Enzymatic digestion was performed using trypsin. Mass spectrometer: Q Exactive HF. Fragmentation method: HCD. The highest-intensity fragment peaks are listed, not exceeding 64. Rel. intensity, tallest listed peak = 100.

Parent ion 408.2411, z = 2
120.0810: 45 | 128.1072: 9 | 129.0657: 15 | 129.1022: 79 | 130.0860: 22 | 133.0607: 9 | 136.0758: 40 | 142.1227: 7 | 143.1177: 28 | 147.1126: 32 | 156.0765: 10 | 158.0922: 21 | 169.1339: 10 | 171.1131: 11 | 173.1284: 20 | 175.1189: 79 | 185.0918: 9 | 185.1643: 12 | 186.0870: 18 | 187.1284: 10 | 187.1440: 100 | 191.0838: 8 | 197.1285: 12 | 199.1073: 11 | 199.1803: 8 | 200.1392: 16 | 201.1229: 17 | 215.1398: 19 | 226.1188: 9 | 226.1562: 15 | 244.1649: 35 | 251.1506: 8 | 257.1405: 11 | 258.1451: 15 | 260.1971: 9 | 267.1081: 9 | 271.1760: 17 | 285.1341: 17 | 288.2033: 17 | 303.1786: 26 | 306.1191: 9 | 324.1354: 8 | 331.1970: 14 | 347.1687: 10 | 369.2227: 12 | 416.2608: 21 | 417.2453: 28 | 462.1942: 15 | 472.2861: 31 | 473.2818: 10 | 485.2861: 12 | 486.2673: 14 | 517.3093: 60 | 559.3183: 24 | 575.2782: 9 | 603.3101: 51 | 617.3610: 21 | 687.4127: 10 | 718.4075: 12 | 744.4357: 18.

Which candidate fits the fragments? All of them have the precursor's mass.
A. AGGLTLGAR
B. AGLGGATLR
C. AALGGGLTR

Candidate A.

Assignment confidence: 0.98
Peak identities:
mz,ion
129.0657,b2+
158.0922,a3+
175.1189,y1+
186.0870,b3+
303.1786,y3+
416.2608,y4+
517.3093,y5+
687.4127,y7+
744.4357,y8+